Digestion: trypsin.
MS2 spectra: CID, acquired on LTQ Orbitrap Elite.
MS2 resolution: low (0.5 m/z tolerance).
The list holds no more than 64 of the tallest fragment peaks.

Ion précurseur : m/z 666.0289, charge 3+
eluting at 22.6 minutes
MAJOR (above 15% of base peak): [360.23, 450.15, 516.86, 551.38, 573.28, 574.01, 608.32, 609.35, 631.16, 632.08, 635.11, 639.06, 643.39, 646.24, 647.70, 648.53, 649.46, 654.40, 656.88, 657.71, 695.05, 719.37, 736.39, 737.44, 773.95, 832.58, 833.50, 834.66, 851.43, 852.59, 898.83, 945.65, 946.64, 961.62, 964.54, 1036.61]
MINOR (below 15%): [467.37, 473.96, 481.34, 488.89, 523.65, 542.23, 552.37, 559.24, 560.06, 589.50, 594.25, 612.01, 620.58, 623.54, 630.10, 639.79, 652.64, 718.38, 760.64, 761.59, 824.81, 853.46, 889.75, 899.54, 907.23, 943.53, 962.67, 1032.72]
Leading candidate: TVEKKYIVALDQGTTSSR - firm
Calculated monoisotopic mass: 1995.0637 Da
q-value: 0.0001
Fragment annotation: y4 (450.15), b8(2+) (481.34), b9(2+) (516.86), y5 (551.38), b10(2+) (573.28), y6 (608.32), y6+i (609.35), b11(2+) (631.16), b12(2+) (695.05), y7-H2O (718.38), y7-NH3 (719.37), y7 (736.39), y7+i (737.44), b14(2+) (773.95), y8 (851.43), y8+i (852.59), y16(2+) (898.83), b8 (961.62), b8+i (962.67), y9 (964.54), b9 (1032.72)